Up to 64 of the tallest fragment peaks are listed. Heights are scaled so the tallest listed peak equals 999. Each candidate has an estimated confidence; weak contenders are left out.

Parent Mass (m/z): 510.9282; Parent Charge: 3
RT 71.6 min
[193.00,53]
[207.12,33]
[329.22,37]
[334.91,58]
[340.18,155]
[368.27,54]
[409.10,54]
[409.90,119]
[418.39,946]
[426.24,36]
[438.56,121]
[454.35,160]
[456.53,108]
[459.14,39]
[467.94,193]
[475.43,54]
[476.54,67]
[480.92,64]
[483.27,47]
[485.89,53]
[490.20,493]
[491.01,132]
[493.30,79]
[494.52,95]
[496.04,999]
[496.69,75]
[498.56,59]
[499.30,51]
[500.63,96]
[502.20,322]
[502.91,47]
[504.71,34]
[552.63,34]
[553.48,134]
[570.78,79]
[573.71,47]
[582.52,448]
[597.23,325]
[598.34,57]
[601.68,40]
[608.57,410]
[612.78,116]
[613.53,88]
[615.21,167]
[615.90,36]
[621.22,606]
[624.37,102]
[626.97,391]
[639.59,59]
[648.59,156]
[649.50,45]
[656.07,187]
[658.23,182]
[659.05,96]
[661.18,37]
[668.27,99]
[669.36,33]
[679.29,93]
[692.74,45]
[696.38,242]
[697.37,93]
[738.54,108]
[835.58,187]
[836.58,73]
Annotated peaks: 340.18 = a(2), 368.27 = b(2), 418.39 = y(8)^2, 454.35 = y(4), 467.94 = y(9)^2, 490.20 = b(8)^2, 553.48 = y(5), 582.52 = y(11)^2, 597.23 = b(4), 598.34 = b(4) 13C, 624.37 = y(6), 656.07 = y(12)^2, 679.29 = b(5)-NH3, 696.38 = b(5), 697.37 = b(5) 13C, 738.54 = y(7), 835.58 = y(8), 836.58 = y(8) 13C
Match: (cam)-YFNDVPNAVAHVK, good, 85%
Modified residues: carbamidomethylation on the N-terminus; Elemental formula: C70H103N19O20; Calculated monoisotopic mass: 1529.7627 Da; Share of listed intensity explained: 42%; From protein: Ribosome hibernation promotion factor (hpf, Q99VM3); Location: 31-43; Species: Staphylococcus aureus; Residues whose order the peaks leave open: N3-D4, A10-K13

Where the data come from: Source organism: Staphylococcus aureus subsp. aureus str. Newman. The sample: strain: Newman; material: cells; medium: chemically defined medium without methionine; treatment: methionine addition after methionine deprivation; dose: 10 mM methionine; time: 60 min after methionine addition; method: Orbitrap Elite, label-free. Enzyme used for proteolysis: trypsin. The experiment used CID for fragmentation. MS2 resolution: low (0.5 m/z tolerance).